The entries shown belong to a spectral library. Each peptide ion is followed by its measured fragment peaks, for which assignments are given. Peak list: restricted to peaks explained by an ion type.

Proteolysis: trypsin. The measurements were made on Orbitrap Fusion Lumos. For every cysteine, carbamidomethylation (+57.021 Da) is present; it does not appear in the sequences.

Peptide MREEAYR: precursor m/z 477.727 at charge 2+
104.053 [4%] [imm. M]
112.087 [1%] [imm. R-NH3]
136.076 [5%] [imm. Y]
158.092 [3%] [y1-NH3]
175.119 [7%] [y1]
271.123 [4%] [b2-NH3]
288.149 [1%] [b2]
321.156 [2%] [y2-NH3]
409.220 [4%] [y3]
518.240 [2%] [a4]
538.263 [3%] [y4]
546.235 [5%] [b4]
589.277 [3%] [a5]
617.271 [8%] [b5]
649.293 [2%] [y5-H2O]
667.305 [11%] [y5]
752.341 [7%] [a6]
780.332 [6%] [b6]
806.381 [9%] [y6-NH3]
823.407 [2%] [y6]
954.447 [100%] [precursor]
Confidence in the match: very strong, 99%

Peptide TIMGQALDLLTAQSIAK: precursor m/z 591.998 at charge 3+
147.113 [6%] [y1]
186.087 [5%] [internal-GQ]
187.144 [54%] [a2]
197.129 [6%] [b2-H2O]
199.180 [4%] [internal-LL-CO]
200.103 [3%] [internal-QA]
201.123 [5%] [y2-NH3]
215.139 [20%] [b2]
218.150 [8%] [y2]
227.176 [3%] [internal-LL]
229.119 [5%] [internal-LD]
257.124 [4%] [internal-GQA]
287.134 [3%] [internal-AQS]
300.155 [5%] [internal-ALD]
317.129 [12%] [internal-MGQ]
331.236 [4%] [y3]
413.242 [3%] [internal-ALDL]
418.266 [14%] [y4]
513.249 [3%] [b5-H2O]
529.299 [6%] [y5-NH3]
531.263 [5%] [b5]
546.323 [15%] [y5]
584.288 [13%] [b6-H2O]
602.296 [11%] [b6]
617.363 [32%] [y6]
697.375 [4%] [b7-H2O]
718.409 [100%] [y7]
812.402 [6%] [b8-H2O]
813.480 [6%] [y8-H2O]
830.410 [23%] [b8]
831.489 [34%] [y8]
925.487 [6%] [b9-H2O]
943.492 [4%] [b9]
944.570 [7%] [y9]
1041.590 [12%] [y10-H2O]
1059.605 [20%] [y10]
1154.676 [3%] [y11-H2O]
1172.693 [6%] [y11]
1243.719 [3%] [y12]
Confidence in the match: very strong, 99%

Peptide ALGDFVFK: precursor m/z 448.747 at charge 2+
120.081 [52%] [imm. F]
129.102 [29%] [y1-H2O]
130.086 [13%] [y1-NH3]
147.113 [33%] [y1]
157.134 [100%] [a2]
185.129 [16%] [b2]
286.142 [6%] [internal-LGD]
294.182 [57%] [y2]
320.125 [58%] [internal-GDF]
393.251 [9%] [y3]
419.194 [26%] [internal-GDFV]
540.320 [18%] [y4]
655.347 [7%] [y5]
712.371 [88%] [y6]
825.452 [6%] [y7]
Confidence in the match: very strong, 99%

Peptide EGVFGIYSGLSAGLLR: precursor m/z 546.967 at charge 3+
143.117 [7%] [internal-GI-CO]
159.075 [4%] [a2]
171.112 [4%] [internal-GI]
175.118 [28%] [y1]
187.070 [7%] [b2]
201.123 [8%] [internal-LS]
205.097 [4%] [internal-FG]
258.143 [5%] [a3]
271.175 [10%] [y2-NH3]
286.139 [6%] [b3]
288.203 [8%] [y2]
318.180 [3%] [internal-FGI]
401.286 [4%] [y3]
415.198 [12%] [b4-H2O]
421.208 [3%] [internal-GIYS]
428.252 [3%] [y9-H2O++]
458.309 [60%] [y4]
462.234 [4%] [a5]
472.219 [23%] [b5-H2O]
490.228 [9%] [b5]
529.342 [32%] [y5]
575.315 [9%] [a6]
585.306 [11%] [b6-H2O]
603.320 [19%] [b6]
616.381 [100%] [y6]
729.464 [11%] [y7]
786.484 [35%] [y8]
855.508 [8%] [y9-H2O]
873.519 [36%] [y9]
892.423 [6%] [b9-H2O]
910.437 [5%] [b9]
1036.583 [13%] [y10]
Confidence in the match: very strong, 99%

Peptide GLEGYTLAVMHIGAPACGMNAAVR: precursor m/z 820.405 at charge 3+
171.112 [11%] [b2]
175.119 [8%] [y1]
187.144 [4%] [internal-TL-CO]
197.128 [4%] [internal-TL-H2O]
215.138 [5%] [internal-TL]
251.150 [4%] [internal-HI]
268.165 [4%] [internal-TLA-H2O]
269.106 [4%] [internal-MH]
286.176 [5%] [internal-TLA]
530.307 [3%] [y5]
718.364 [6%] [y7]
878.395 [11%] [y8]
949.436 [10%] [y9]
970.486 [4%] [y19++]
1046.486 [70%] [y10]
1117.521 [13%] [y11]
1157.525 [4%] [y12-NH3]
1174.547 [100%] [y12]
1287.631 [44%] [y13]
1424.683 [24%] [y14]
1555.716 [21%] [y15]
Confidence in the match: very strong, 99%